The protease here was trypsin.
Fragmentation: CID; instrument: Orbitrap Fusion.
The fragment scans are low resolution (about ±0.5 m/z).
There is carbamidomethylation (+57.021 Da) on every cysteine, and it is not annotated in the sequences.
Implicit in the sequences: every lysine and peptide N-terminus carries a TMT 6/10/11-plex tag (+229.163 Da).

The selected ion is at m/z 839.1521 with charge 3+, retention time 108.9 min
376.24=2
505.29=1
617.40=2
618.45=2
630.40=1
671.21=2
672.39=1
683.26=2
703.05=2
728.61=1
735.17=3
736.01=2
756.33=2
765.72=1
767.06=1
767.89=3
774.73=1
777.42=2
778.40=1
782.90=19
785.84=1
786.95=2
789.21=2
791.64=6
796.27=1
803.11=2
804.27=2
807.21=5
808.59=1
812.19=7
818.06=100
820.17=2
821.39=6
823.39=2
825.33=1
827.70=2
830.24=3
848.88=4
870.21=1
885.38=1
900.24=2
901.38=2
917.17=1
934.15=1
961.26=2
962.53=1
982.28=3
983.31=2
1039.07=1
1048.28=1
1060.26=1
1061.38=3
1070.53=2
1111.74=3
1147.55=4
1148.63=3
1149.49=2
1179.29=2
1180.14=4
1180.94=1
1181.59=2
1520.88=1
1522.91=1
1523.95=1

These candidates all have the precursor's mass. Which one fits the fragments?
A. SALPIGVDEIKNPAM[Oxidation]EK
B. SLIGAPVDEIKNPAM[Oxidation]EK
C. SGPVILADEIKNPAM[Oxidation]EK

Option C: SGPVILADEIKNPAM[Oxidation]EK. Matched b and y fragment ions: 12 for A, 13 for B and 15 for C.

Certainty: high
Ions assigned: 376.24 -> y1; 703.05 -> y8^2; 767.89 -> y9^2; 1111.74 -> b9; 791.64 -> b11^2; 782.90 -> b11-NH3^2 or b11-H2O^2